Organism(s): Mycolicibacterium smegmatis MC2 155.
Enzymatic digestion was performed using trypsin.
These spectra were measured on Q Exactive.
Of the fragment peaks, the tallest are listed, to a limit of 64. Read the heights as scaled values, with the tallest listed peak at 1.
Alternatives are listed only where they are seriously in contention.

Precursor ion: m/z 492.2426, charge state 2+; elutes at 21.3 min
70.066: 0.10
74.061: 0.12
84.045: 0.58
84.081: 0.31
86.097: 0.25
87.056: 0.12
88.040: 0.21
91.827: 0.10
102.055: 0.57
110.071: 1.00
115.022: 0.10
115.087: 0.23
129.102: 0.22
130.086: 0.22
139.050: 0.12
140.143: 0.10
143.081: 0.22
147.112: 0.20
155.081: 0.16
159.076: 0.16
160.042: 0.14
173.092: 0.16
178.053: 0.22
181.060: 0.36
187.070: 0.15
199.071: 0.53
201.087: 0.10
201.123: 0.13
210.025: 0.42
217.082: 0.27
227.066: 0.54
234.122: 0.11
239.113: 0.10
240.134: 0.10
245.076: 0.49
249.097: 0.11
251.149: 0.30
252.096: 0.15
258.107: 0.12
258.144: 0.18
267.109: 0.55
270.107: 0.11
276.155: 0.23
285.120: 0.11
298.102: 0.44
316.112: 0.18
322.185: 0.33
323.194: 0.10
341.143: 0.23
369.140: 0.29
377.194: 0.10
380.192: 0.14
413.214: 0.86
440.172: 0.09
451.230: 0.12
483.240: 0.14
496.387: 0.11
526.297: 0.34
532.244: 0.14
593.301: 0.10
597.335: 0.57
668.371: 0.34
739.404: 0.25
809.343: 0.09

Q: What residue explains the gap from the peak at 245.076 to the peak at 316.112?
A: The interval measures 71.036 and matches alanine (A), residue mass 71.037.

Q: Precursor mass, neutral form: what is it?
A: 982.471 Da; that is (m/z − 1.00728) times 2.

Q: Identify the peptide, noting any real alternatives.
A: EDAAALHEK
Reliability: 0.99

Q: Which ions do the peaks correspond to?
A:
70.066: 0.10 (unassigned)
74.061: 0.12 (unassigned)
84.045: 0.58 (imm. E-H2O)
84.081: 0.31 (imm. K-NH3)
86.097: 0.25 (imm. L/I)
87.056: 0.12 (unassigned)
88.040: 0.21 (imm. D)
91.827: 0.10 (unassigned)
102.055: 0.57 (a1)
110.071: 1.00 (imm. H)
115.022: 0.10 (unassigned)
115.087: 0.23 (internal AA-CO)
129.102: 0.22 (y1-H2O)
130.086: 0.22 (y1-NH3)
139.050: 0.12 (unassigned)
140.143: 0.10 (unassigned)
143.081: 0.22 (internal AA)
147.112: 0.20 (y1)
155.081: 0.16 (unassigned)
159.076: 0.16 (internal DA-CO)
160.042: 0.14 (unassigned)
173.092: 0.16 (unassigned)
178.053: 0.22 (unassigned)
181.060: 0.36 (unassigned)
187.070: 0.15 (internal DA)
199.071: 0.53 (unassigned)
201.087: 0.10 (unassigned)
201.123: 0.13 (unassigned)
210.025: 0.42 (unassigned)
217.082: 0.27 (a2)
227.066: 0.54 (b2-H2O)
234.122: 0.11 (unassigned)
239.113: 0.10 (internal HE-CO)
240.134: 0.10 (unassigned)
245.076: 0.49 (b2)
249.097: 0.11 (internal HE-H2O)
251.149: 0.30 (internal LH)
252.096: 0.15 (unassigned)
258.107: 0.12 (internal DAA)
258.144: 0.18 (y2-H2O)
267.109: 0.55 (internal HE)
270.107: 0.11 (unassigned)
276.155: 0.23 (y2)
285.120: 0.11 (unassigned)
298.102: 0.44 (b3-H2O)
316.112: 0.18 (b3)
322.185: 0.33 (internal ALH)
323.194: 0.10 (unassigned)
341.143: 0.23 (unassigned)
369.140: 0.29 (b4-H2O)
377.194: 0.10 (unassigned)
380.192: 0.14 (internal LHE)
413.214: 0.86 (y3)
440.172: 0.09 (b5-H2O)
451.230: 0.12 (internal ALHE)
483.240: 0.14 (precursor-H2O++)
496.387: 0.11 (unassigned)
526.297: 0.34 (y4)
532.244: 0.14 (unassigned)
593.301: 0.10 (unassigned)
597.335: 0.57 (y5)
668.371: 0.34 (y6)
739.404: 0.25 (y7)
809.343: 0.09 (unassigned)